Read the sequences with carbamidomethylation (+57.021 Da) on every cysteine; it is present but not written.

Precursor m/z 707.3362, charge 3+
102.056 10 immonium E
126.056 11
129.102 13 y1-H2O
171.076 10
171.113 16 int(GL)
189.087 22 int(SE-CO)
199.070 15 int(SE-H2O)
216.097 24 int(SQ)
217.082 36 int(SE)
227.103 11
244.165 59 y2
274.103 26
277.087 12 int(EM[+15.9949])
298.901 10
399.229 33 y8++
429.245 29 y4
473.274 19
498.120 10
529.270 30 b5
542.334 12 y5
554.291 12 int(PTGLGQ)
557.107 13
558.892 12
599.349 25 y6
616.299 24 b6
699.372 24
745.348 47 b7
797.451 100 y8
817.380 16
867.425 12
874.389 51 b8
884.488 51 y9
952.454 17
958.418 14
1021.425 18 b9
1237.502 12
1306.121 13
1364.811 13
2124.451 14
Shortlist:
- RLSGDSEEM[+15.9949]SQSPTGLGQPK [99%]
Monoisotopic mass: 2118.9852 Da; Precursor error: +0.8 ppm; Explained intensity: 71%; Bonds covered: 11 of 19; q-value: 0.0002; Organism: Mus musculus; Precursor neutral mass: 2118.987 Da

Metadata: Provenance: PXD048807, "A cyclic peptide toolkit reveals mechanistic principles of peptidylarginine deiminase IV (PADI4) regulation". This one is from Mus musculus. Sample conditions: strain: E14 mouse embryonic stem cells; material: cell lysate; genotype: stable expression of human PADI4; extract: cyclic peptide pull-down. Proteins were digested with trypsin. How were the spectra acquired? On Q Exactive, using HCD.